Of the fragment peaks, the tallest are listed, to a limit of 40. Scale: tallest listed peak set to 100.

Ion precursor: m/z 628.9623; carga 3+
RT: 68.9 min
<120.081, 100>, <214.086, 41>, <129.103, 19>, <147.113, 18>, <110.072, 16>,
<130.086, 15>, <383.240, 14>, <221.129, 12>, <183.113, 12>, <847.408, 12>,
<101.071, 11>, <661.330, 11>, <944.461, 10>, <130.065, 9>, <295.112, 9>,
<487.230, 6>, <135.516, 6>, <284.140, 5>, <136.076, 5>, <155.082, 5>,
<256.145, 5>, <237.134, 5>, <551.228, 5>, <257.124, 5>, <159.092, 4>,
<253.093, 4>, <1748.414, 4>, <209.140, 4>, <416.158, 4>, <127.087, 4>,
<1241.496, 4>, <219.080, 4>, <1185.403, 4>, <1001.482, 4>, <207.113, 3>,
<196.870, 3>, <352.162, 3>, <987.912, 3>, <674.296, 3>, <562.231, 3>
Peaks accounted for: y1 +K at 147.113; y3 +HV at 383.240; y5 +YD at 661.330; y6 +W at 847.408; y7 +P at 944.461; y8 +G at 1001.482; b2 +FM[Oxidation] at 295.112; b5 +AGQ at 551.228; y1-H2O at 129.103; y1-NH3 at 130.086; b5-CH4SO at 487.230; internal-GP-CO at 127.087; internal-GP at 155.082; internal-HV-CO at 209.140; internal-M[Oxidation]A at 219.080; internal-HV at 237.134; internal-DH at 253.093; internal-PW-CO at 256.145; internal-AGQ at 257.124; internal-PW at 284.140; internal-DHV at 352.162; internal-YDH at 416.158; internal-PWYD at 562.231; imm Q at 101.071; imm H at 110.072; imm F at 120.081; imm Y at 136.076; imm W at 159.092
Hits:
- FM[Oxidation]AGQVSFGPWYDHVK | 99%
Modified residues: oxidation on M2 | Elemental formula: C89H121N21O23S | Calculated mass: 1883.8665 Da | Precursor mass error: -0.8 ppm | Share of listed intensity explained: 75% | Protein: Sulfotransferase 1 family member D1 (Sult1d1, Q3UZZ6) | Taxon: Mus musculus | Precursor neutral mass: 1883.865 Da | Order not fixed by the main ion series: F1-M2, A3-Q5, V6-F8, Y12-D13, H14-V15

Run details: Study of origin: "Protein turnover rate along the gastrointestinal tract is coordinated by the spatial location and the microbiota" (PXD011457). Species: Mus musculus. enzyme=trypsin. The data were collected using HCD fragmentation.